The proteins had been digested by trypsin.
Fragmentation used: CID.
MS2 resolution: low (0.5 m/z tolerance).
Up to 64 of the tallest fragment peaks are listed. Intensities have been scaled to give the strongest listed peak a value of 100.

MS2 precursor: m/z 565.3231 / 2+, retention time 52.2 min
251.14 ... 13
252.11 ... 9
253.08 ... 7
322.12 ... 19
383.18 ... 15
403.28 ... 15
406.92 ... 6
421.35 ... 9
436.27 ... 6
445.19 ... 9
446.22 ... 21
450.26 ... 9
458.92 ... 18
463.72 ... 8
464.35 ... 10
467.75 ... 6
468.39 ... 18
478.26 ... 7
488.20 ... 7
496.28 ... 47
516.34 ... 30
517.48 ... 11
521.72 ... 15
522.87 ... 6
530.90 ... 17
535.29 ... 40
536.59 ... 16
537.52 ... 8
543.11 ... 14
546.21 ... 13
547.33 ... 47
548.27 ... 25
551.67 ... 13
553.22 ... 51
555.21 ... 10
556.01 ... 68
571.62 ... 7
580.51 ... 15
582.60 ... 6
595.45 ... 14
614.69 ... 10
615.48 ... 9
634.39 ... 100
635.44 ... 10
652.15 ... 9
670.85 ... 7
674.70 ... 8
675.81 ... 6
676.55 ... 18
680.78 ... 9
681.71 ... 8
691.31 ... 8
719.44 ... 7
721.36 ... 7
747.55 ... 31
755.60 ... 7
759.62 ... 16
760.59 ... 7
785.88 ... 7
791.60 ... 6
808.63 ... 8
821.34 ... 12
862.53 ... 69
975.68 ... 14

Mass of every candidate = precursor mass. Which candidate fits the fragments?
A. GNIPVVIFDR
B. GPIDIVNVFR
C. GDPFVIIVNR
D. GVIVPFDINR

It's B: GPIDIVNVFR.

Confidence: 99%
Assigned peaks:
y2	322.12
b4	383.18
y3-H2O	403.28
y3	421.35
b5-H2O	478.26
b5	496.28
y4	535.29
precursor-H2O(2+)	556.01
b6	595.45
y5	634.39
y5 isotope	635.44
b7-H2O	691.31
y6	747.55
b8-NH3	791.60
b8	808.63
y7	862.53
y8	975.68